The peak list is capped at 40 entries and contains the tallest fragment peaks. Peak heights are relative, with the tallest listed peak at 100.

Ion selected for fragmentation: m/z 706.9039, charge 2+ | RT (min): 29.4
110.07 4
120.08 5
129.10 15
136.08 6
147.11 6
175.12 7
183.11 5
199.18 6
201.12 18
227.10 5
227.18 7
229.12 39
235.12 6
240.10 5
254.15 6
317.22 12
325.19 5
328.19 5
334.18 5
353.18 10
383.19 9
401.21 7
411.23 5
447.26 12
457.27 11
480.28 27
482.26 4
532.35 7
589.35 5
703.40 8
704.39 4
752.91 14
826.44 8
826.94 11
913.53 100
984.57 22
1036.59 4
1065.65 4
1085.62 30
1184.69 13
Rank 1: VEVTAPINGMILR
Assignment confidence: very strong, 99%
PTMs: none; Precursor error: +5.3 ppm; Matched intensity: 60%; Bonds covered: 7 of 12; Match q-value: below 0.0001; Source protein: Ribosome hibernation promoting factor (hpf, A0A8S0XUT2); Neutral mass: 1411.793 Da; Stretches of unproven order: V1-E2, P6-I7, G9-L12
Labelled peaks:
  175.12 y1
  199.18 int(IL-CO)
  201.12 a2
  227.18 int(IL)
  229.12 b2
  325.19 int(PIN)
  328.19 b3
  401.21 int(EVTA)
  411.23 b4-H2O
  457.27 y8++
  482.26 b5-H2O
  589.35 y5
  703.40 y6
  913.53 y8
  984.57 y9
  1085.62 y10
  1184.69 y11

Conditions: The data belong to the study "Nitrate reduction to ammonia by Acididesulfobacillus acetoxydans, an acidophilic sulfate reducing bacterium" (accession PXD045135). The analysed material came from Acididesulfobacillus acetoxydans. Experimental condition: strain: DSM 29876; material: cells; medium: anoxic basal medium with glycerol and yeast extract; time: mid-exponential phase; treatment: nitrate as electron acceptor (20 mM nitrate). Proteins were subjected to digestion with trypsin. MS instrument: Orbitrap Exploris 480 | fragmentation: HCD.